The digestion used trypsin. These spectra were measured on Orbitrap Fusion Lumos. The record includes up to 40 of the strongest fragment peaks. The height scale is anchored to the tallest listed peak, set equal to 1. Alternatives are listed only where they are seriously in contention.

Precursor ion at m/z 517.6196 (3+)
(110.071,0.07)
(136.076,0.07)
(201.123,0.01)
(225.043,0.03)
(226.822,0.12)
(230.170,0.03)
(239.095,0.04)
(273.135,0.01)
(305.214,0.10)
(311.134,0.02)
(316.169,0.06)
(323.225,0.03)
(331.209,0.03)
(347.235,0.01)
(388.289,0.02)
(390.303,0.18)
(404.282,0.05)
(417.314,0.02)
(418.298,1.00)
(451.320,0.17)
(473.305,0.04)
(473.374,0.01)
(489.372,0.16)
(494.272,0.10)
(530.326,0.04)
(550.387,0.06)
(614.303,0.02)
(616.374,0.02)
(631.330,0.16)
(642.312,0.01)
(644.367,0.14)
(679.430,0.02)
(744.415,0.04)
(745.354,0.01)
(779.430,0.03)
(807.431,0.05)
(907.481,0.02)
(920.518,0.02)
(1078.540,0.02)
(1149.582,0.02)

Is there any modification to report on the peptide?
Yes. Modification list: a TMTpro tag on the N-terminus.

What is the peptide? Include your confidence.
[TMTpro]-PAGNYIHYGVR
Match probability: 0.99
Competing matches: none close

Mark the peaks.
  331.209 y3 +GVR
  494.272 y4 +Y
  631.330 y5 +H
  316.169 y5²⁺
  744.415 y6 +I
  907.481 y7 +Y
  1078.540 y9 +GN
  1149.582 y10 +A
  473.305 b2 +[TMTpro]-PA
  530.326 b3 +G
  644.367 b4 +N
  807.431 b5 +Y
  920.518 b6 +I
  614.303 y5-NH3
  616.374 a4
  110.071 immonium H
  136.076 immonium Y
  305.214 cleaved tag

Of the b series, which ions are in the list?
b2, b3, b4, b5 and b6.